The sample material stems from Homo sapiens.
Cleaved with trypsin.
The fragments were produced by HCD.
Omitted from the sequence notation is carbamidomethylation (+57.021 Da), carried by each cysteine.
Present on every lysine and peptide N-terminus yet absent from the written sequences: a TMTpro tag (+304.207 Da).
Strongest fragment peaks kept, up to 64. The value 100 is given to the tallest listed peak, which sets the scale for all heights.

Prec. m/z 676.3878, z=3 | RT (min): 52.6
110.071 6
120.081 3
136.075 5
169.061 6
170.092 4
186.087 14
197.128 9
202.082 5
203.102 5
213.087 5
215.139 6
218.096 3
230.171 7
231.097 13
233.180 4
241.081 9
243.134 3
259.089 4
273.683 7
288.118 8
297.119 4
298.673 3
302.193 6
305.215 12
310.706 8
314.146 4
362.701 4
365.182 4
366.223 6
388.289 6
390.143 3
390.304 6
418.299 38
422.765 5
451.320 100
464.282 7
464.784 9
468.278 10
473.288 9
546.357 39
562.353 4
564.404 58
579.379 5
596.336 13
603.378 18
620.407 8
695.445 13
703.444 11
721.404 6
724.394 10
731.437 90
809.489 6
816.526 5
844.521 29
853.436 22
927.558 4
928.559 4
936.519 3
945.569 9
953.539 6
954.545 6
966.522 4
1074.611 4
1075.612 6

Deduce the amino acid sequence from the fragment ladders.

The precursor ion at m/z 676.3878 carries charge 3+, so its neutral mass is 2026.142 Da.

Stepping through the y ions from the C-terminus, beginning from water plus a proton (19.018):
y1 451.320: +432.302 = K(+304.21)
y2 564.404: +113.084 = L/I
y3 695.445: +131.041 = M
y4 809.489: +114.044 = N
y6 953.539: +144.050 = maybe G + S; order not shown
MH+ - last y ion: 1073.61 = residues not identified by this step

The b-ion series, read from the N-terminus, with a start of 1.007 (one proton):
b1 418.299: +417.292 = L/I with the terminal +304.21
b2 546.357: +128.058 = Q
b3 603.378: +57.021 = G
b4 731.437: +128.059 = Q
b5 844.521: +113.084 = L/I
b6 945.569: +101.048 = T
b7 1074.611: +129.042 = E

Partial sequence: LQGQLTE<144.050>NMLK. Leu and Ile weigh the same, so both are written L.

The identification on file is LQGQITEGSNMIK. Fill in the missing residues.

GS accounts for the 144.050 gap (calc. 144.053).
Total: 2026.138 Da calculated, 2026.142 Da from the precursor.

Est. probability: 99%
Identified fragments: 451.320 y1, 564.404 y2, 695.445 y3, 809.489 y4, 953.539 y6, 418.299 b1, 546.357 b2, 603.378 b3, 731.437 b4, 844.521 b5, 945.569 b6, 1074.611 b7, 936.519 y6-NH3, 927.558 b6-H2O, 390.304 a1, 703.444 a4, 816.526 a5, 186.087 internal QG, 197.128 internal IT-H2O, 202.082 internal SN, 203.102 internal TE-CO, 213.087 internal TE-H2O, 215.139 internal IT, 231.097 internal TE, 288.118 internal TEG, 314.146 internal QGQ, 390.143 internal GSNM, 305.215 tag ion, 928.559 b6-H2O isotope, 954.545 y6 isotope, 1075.612 b7 isotope